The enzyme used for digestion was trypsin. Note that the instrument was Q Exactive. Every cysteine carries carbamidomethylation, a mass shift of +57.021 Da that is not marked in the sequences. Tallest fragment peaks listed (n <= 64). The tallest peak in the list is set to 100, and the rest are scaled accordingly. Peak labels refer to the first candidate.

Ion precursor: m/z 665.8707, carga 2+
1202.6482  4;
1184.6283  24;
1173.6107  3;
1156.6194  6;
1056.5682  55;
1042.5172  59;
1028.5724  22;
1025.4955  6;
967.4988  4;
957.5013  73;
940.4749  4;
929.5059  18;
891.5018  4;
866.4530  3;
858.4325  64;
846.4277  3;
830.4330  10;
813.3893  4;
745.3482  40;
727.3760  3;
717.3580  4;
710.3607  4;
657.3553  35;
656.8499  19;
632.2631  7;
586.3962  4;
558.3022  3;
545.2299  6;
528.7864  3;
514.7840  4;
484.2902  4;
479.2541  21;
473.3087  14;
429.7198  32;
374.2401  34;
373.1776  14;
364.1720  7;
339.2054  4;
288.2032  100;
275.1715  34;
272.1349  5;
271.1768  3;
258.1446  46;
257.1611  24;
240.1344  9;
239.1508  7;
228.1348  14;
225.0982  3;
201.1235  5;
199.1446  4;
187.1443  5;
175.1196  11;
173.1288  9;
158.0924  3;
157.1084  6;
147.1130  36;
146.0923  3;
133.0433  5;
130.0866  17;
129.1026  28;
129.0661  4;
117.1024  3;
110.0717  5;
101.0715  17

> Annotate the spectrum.
147.1130 y1, 275.1715 y2, 374.2401 y3, 473.3087 y4, 586.3962 y5, 272.1349 b2, 545.2299 b5, 632.2631 b6, 745.3482 b7, 373.1776 b7 2+, 858.4325 b8, 429.7198 b8 2+, 957.5013 b9, 479.2541 b9 2+, 1056.5682 b10, 528.7864 b10 2+, 1184.6283 b11, 129.1026 y1-H2O, 130.0866 y1-NH3, 257.1611 y2-H2O, 258.1446 y2-NH3, 1156.6194 y11-H2O, 364.1720 b7-H2O 2+, 940.4749 b9-NH3, 717.3580 a7, 830.4330 a8, 929.5059 a9, 1028.5724 a10, 657.3553 parent-NH3 2+, 173.1288 internal-SI-CO, 199.1446 internal-VV, 201.1235 internal-SI, 228.1348 internal-VQ, 101.0715 imm(Q)

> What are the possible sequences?
RDSGESIIVVQK (0.99)
Further peaks fit a co-eluting peptide: RVVENESLDLR [z=2] - 175.1196 y1, 288.2032 y2, 484.2902 b4, 727.3760 b6, 846.4277 y7, 1042.5172 b9, 1173.6107 y10